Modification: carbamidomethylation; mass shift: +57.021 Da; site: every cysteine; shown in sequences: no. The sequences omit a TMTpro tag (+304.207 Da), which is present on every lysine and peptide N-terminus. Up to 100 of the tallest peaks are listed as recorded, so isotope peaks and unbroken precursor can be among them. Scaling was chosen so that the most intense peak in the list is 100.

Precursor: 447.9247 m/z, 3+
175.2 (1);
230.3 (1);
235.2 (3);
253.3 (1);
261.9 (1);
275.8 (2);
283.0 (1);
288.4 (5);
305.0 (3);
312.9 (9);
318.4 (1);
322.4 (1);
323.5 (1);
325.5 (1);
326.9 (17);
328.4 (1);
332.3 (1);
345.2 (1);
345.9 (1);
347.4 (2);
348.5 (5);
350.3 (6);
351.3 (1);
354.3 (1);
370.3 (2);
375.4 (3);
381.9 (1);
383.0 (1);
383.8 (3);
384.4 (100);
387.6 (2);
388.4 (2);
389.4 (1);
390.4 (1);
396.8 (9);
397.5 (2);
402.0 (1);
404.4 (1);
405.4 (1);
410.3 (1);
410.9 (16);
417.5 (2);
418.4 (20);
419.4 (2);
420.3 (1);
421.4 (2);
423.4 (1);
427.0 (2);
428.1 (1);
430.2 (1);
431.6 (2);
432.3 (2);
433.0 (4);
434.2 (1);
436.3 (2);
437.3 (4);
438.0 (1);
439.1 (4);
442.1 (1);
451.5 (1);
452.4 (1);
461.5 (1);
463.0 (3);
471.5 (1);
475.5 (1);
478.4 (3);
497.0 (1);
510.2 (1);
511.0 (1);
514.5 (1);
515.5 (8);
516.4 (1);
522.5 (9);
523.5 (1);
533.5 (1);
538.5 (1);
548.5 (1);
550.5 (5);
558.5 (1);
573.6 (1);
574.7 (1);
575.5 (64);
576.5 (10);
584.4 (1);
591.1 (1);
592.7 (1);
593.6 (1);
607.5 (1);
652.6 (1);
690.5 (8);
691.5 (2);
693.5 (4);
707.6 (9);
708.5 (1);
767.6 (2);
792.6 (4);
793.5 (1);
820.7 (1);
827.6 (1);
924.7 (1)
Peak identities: 478.4 [y4], 575.5 [y5], 288.4 [y5++], 690.5 [y6], 463.0 [y8++], 418.4 [b1], 515.5 [b2], 326.9 [b3++], 767.6 [b4], 384.4 [b4++], 433.0 [b5++], 375.4 [b4-H2O++], 419.4 [b1 isotope], 516.4 [b2 isotope], 576.5 [y5 isotope], 691.5 [y6 isotope]
Assignment: LPHDPGVFR - 99%
Elemental formula: C56[13C]7H97N15[15N]2O15; Monoisotopic mass: 1340.7526 Da; Mass error: -0.2 ppm; Bond coverage: 5 of 8; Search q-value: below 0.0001; Organism: Homo sapiens; Precursor neutral mass: 1340.752 Da; Residues whose order the peaks leave open: G6-R9

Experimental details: The sample was sourced from Homo sapiens. Sample conditions: strain: Ramos; material: cells. The peptides come from proteins digested with trypsin. Ions fragmented via CID. Low-resolution MS/MS; allow 0.5 m/z on fragment masses.